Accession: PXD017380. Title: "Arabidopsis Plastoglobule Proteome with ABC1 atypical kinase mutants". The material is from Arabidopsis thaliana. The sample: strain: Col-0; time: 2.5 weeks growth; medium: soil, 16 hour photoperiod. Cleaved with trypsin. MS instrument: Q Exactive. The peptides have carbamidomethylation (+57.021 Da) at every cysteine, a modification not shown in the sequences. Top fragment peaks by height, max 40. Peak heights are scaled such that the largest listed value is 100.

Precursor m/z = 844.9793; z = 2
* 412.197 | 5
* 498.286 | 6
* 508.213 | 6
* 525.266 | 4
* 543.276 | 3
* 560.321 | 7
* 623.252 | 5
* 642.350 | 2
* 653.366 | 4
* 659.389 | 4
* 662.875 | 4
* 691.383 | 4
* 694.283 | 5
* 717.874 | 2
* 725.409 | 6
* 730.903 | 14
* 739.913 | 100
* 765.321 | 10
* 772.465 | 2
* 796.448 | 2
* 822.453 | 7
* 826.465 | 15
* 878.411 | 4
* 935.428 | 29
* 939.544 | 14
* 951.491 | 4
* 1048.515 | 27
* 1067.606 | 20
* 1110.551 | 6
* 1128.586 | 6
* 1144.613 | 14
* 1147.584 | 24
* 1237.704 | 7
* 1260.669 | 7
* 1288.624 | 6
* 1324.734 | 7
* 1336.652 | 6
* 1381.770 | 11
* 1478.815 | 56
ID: PIPGSGLQLTNISHVR
How sure: confident, 99%
Next best: none found
Formula: C74H125N23O22 | Theoretical neutral mass: 1687.9370 Da | Error: +4.2 ppm | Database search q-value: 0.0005 | Precursor neutral mass: 1687.944 Da | Peptide ends: one end was not made by the enzyme | Order not fixed by the main ion series: G6-L7, N11-I12, S13-R16
Annotated peaks:
m/z 498.29: y4
m/z 662.88: y12(2+)
m/z 691.38: y13(2+)
m/z 725.41: y6
m/z 730.90: y14-H2O(2+)
m/z 739.91: y14(2+)
m/z 796.45: y15(2+)
m/z 826.47: y7
m/z 939.54: y8
m/z 1067.61: y9
m/z 1237.70: y11
m/z 1324.73: y12
m/z 1381.77: y13
m/z 1478.82: y14